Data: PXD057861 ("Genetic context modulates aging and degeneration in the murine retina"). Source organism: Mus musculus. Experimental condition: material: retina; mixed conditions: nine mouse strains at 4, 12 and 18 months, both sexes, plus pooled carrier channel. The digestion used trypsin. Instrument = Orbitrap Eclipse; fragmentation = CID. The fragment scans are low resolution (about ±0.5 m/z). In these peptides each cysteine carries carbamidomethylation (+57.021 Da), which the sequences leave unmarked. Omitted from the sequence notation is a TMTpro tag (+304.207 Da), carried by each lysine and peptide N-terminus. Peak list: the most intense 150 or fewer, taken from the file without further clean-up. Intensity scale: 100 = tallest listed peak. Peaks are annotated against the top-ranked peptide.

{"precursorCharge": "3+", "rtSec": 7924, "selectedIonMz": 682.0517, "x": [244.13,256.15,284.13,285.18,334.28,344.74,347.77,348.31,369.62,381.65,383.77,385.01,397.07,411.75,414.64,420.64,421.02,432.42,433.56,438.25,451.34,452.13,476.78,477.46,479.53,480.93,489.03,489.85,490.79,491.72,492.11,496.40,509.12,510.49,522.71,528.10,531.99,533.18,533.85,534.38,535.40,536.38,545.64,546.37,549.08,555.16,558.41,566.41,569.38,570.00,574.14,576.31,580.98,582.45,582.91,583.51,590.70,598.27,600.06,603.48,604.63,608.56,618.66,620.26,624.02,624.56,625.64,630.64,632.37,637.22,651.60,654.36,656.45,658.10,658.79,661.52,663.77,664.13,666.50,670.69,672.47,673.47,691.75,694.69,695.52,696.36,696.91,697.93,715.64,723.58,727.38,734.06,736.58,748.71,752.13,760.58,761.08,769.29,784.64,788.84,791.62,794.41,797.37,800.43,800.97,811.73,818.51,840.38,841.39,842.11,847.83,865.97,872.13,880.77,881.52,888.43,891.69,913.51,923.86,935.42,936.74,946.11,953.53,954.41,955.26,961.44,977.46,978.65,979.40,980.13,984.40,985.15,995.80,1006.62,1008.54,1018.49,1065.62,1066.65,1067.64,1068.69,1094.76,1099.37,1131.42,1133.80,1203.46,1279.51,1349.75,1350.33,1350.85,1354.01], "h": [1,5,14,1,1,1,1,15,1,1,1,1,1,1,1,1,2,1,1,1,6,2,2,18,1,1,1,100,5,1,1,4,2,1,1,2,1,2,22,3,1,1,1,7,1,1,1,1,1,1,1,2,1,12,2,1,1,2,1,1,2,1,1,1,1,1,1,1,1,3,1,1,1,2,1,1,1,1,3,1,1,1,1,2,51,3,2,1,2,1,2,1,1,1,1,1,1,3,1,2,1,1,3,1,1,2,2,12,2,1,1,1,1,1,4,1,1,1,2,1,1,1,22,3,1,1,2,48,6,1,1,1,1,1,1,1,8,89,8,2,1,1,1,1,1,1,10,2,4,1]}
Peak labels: 451.34 y1, 695.52 y3, 348.31 y3(2+), 881.52 y4, 978.65 y5, 489.85 y5(2+), 546.37 y6(2+), 840.38 b5, 953.53 b6, 477.46 b6(2+), 1066.65 b7, 533.85 b7(2+), 582.45 b8(2+), 1349.75 b9, 797.37 b11(2+), 666.50 b9-H2O(2+), 696.36 y3+i, 841.39 b5+i, 954.41 b6+i, 1067.64 b7+i
Best match: GEYDALLPWPFK, 99%
Mods: only the fixed ones; Formula: C87[13C]14H148N16[15N]4O24; Error: +0.3 ppm; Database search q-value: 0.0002; Stretches of unproven order: G1-A5, P10-F11